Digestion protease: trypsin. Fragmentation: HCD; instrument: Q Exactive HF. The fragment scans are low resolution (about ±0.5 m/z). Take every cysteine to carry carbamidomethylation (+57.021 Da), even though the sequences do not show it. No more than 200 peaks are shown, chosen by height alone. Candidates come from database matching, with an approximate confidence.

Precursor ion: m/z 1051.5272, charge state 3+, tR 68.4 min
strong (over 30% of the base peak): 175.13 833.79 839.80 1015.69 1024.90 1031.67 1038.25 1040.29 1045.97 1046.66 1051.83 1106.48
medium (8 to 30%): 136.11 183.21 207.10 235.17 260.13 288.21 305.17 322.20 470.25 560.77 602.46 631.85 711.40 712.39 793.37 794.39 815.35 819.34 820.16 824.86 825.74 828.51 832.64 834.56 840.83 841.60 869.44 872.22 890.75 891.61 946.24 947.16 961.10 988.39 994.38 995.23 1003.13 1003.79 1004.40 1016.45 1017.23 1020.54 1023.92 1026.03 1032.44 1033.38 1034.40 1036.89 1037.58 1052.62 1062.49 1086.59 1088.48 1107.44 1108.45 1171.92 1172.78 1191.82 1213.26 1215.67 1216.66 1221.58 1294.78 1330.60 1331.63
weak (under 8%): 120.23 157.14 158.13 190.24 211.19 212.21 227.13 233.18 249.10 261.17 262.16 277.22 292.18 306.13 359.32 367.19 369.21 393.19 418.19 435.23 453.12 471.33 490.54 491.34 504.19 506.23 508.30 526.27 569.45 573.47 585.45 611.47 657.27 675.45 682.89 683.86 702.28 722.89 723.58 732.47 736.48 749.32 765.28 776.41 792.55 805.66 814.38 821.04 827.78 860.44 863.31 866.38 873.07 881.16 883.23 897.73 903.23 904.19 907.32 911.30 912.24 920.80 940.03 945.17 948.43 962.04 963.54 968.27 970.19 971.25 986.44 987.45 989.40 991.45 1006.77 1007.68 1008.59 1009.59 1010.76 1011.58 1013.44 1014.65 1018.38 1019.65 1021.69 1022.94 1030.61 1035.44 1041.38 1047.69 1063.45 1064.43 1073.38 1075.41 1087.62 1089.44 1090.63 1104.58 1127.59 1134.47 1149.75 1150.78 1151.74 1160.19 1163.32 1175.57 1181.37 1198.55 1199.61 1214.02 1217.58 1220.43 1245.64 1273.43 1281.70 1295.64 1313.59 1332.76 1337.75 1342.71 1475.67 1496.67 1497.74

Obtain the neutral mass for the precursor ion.
Evaluating 3 × (m/z − 1.00728) gives 3151.560 Da.

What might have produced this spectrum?
SFGTEDRPTDRPIPPRDEVFEYIIFR (very high, 99%)

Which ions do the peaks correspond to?
imm(F) 120.23
imm(Y) 136.11
y1 175.13
a2 207.10
b2 235.17
b3 292.18
y2-NH3 305.17
y2 322.20
b4 393.19
y3 435.23
b11++ 631.85
y5 711.40
y5 isotope 712.39
b7 793.37
b15++ 833.79
y20+++ 839.80
b22+++ 869.44
y15++ 946.24
y7 987.45
b9 991.45
b18++ 1034.40
precursor-H2O+++ 1045.97
y8 1086.59
y8 isotope 1087.62
b10-H2O 1088.48
b10 1106.48
b10 isotope 1107.44
y9 1215.67
y9 isotope 1216.66
b21++ 1221.58
y10 1330.60
y10 isotope 1331.63

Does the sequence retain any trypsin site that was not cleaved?
The number of missed sites is 1: after R16.

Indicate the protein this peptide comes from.
Protein LSM14 homolog A (LSM14A, Q8ND56), residues 43 to 68.